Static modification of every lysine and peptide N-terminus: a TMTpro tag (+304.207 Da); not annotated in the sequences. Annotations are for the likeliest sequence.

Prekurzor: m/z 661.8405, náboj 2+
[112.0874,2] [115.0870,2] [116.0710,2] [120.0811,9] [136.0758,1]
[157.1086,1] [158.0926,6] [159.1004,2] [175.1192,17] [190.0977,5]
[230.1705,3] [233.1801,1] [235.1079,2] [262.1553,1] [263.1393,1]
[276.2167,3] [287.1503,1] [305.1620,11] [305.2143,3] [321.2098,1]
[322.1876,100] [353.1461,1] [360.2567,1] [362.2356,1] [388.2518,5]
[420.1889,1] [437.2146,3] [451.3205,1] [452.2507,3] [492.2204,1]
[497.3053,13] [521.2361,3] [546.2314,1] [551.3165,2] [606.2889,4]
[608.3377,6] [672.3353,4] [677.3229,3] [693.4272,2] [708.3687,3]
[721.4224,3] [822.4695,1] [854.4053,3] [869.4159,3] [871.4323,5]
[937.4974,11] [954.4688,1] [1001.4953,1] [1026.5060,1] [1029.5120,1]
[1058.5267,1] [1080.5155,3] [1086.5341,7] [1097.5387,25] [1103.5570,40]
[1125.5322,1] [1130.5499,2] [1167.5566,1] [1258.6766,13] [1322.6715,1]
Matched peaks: {"175.1192": "y1", "322.1876": "y2", "437.2146": "y3", "708.3687": "y6", "871.4323": "y7", "452.2507": "b1", "672.3353": "b3", "1001.4953": "b6", "157.1086": "y1-H2O", "158.0926": "y1-NH3", "305.1620": "y2-NH3", "420.1889": "y3-NH3", "521.2361": "y4-NH3", "854.4053": "y7-NH3", "551.3165": "b2-CH4SO", "608.3377": "b3-CH4SO", "721.4224": "b4-CH4SO", "822.4695": "b5-CH4SO", "937.4974": "b6-CH4SO", "1130.5499": "b7-H2O", "1322.6715": "prec", "112.0874": "imm(R-NH3)", "120.0811": "imm(F)", "136.0758": "imm(Y)", "305.2143": "cleaved tag"}
Best candidate: M[Oxidation]YGITDFR
ID confidence: 99%
Lower-ranked matches: nothing close
Chemical formula: C53[13C]7H92N12[15N]2O17S; Calculated mass: 1321.6661 Da; Precursor mass error: +0.3 ppm; Explained intensity: 56%; Protein's organism: Homo sapiens; Precursor neutral mass: 1321.666 Da; Residues whose order the peaks leave open: I4-T5

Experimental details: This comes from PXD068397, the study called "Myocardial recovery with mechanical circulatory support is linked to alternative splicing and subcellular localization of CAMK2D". Biological source: Homo sapiens. The sample was digested using trypsin. The data come from Q Exactive HF-X. Note that fragments of known charge are reported as if singly charged.